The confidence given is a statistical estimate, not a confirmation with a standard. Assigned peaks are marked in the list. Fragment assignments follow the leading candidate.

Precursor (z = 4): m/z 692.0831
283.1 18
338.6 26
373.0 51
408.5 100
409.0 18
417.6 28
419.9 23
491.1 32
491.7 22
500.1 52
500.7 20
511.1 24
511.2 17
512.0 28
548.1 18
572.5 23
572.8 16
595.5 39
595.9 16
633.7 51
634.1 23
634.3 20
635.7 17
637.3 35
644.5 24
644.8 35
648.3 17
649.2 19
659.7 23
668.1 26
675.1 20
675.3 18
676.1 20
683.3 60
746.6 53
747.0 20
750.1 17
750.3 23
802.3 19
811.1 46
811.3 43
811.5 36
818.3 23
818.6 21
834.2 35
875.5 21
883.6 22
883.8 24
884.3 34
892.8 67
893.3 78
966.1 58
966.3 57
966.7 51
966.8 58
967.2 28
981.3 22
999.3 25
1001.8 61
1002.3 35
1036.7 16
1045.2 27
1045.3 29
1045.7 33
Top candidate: not identified
Measured neutral mass: 2764.303 Da

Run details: The sample derives from Homo sapiens. Conditions of this sample: material: pluripotent stem cell chromatin; extract: anti-PCGF3+5 chromatin immunoprecipitation (RIME). For digestion, trypsin was used. The fragmentation method was CID, and the measurements were made on Orbitrap Fusion Lumos. MS2 resolution: low (0.5 m/z tolerance).